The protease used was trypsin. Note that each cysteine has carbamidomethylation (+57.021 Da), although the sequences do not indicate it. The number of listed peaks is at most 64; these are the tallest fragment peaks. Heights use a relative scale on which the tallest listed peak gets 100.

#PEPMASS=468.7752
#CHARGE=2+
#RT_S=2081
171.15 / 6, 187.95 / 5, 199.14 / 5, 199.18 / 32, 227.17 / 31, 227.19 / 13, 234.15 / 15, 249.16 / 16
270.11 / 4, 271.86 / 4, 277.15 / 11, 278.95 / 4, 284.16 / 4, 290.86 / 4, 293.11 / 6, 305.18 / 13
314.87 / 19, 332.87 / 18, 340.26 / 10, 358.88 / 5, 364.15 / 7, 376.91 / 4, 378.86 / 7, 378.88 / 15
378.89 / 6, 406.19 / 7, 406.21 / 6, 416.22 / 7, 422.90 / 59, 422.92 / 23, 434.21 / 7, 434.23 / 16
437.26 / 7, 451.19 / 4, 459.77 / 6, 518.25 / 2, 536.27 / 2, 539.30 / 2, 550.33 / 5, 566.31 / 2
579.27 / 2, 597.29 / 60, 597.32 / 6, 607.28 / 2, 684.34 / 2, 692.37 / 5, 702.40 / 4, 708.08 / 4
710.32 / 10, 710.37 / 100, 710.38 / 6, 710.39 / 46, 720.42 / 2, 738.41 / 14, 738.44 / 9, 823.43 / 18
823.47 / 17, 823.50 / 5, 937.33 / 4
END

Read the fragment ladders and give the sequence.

In neutral form, the 2+ precursor at m/z 468.7752 has a mass of 935.536 Da.

y series, read from the C-terminus, starting from water plus a proton (19.018):
y2 234.15: +215.13 = tentatively K + S, order unknown
y3 305.18: +71.03 = A
y4 434.23: +129.05 = E
y5 597.29: +163.06 = Y
y6 710.37: +113.08 = L/I
y7 823.47: +113.10 = L/I
What remains between the final y ion and the whole peptide (MH+)? 113.07 = L/I

Reading from the N-terminal end, the b series starts at a proton (1.007):
b2 227.17: +226.16 = possibly L/I + L/I
b3 340.26: +113.09 = L/I

Together the steps give LLLYEA[215.13 Da], with each open stretch written as its mass. L is written for L/I.

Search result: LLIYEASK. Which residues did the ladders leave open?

215.13 Da is SK, whose residues add up to 215.127.
Calculated mass 935.533 Da; observed 935.536 Da.

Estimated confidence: confident
Assigned peaks: a2 199.18, b2 227.17, y2 234.15, internal IY-28 249.16, internal IY 277.15, internal YE 293.11, y3 305.18, b3 340.26, internal YEA 364.15, y4-18 416.22, y4 434.23, p-18^2+ 459.77, y5-18 579.27, y5 597.29, y6-18 692.37, y6 710.37, y7 823.47